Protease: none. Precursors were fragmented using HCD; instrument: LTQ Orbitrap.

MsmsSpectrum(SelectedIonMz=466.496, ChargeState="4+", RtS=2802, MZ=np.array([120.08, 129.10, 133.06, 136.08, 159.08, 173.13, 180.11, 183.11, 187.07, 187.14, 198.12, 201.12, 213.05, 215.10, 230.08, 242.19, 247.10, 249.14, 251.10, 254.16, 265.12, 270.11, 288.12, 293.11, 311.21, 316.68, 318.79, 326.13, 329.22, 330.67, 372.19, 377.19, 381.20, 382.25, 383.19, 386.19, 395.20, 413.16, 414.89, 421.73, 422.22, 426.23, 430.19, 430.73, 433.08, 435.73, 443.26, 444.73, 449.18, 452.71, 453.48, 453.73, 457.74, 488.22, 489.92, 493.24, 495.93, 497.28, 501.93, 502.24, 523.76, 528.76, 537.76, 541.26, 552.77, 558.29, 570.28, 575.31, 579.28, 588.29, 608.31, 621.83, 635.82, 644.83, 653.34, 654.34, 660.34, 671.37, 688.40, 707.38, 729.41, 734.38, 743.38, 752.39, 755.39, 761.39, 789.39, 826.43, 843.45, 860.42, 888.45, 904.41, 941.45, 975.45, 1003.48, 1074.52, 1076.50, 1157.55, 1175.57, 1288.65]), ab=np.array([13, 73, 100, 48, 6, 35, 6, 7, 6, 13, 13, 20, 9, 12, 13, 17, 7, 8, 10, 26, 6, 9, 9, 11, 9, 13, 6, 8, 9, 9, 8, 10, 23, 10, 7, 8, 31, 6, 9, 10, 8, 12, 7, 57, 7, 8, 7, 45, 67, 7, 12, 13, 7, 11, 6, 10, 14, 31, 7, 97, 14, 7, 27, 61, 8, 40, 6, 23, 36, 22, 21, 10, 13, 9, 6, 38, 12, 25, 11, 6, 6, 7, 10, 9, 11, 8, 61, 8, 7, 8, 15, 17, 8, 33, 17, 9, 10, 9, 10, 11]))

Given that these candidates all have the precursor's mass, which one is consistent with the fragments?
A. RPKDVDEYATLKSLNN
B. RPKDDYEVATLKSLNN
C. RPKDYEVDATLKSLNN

Option C, RPKDYEVDATLKSLNN. How many b and y ions match? 18 for A, 20 for B and 24 for C.

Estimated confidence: 0.99
Ion assignments:
mz,ion
133.06,y1 +N
247.10,y2 +N
575.31,y5 +KSL
688.40,y6 +L
254.16,b2 +RP
382.25,b3 +K
497.28,b4 +D
249.14,b4²⁺
660.34,b5 +Y
330.67,b5²⁺
789.39,b6 +E
395.20,b6²⁺
888.45,b7 +V
444.73,b7²⁺
1003.48,b8 +D
502.24,b8²⁺
1074.52,b9 +A
537.76,b9²⁺
1175.57,b10 +T
588.29,b10²⁺
1288.65,b11 +L
644.83,b11²⁺
752.39,b13²⁺ +KS
501.93,b13³⁺
230.08,y2-NH3
430.19,y4-NH3
558.29,y5-NH3
671.37,y6-NH3
843.45,y8-NH3
386.19,b6-H2O²⁺
435.73,b7-H2O²⁺
493.24,b8-H2O²⁺
528.76,b9-H2O²⁺
1157.55,b10-H2O
579.28,b10-H2O²⁺
635.82,b11-H2O²⁺
743.38,b13-H2O²⁺
761.39,a6
159.08,int. DA-CO
173.13,int. SL-CO
183.11,int. SL-H2O
187.07,int. DA
201.12,int. SL
215.10,int. VD
242.19,int. LK
265.12,int. YE-CO
270.11,int. DAT-H2O
288.12,int. DAT
293.11,int. YE
311.21,int. LKS-H2O
329.22,int. LKS
443.26,int. KSLN
136.08,immonium Y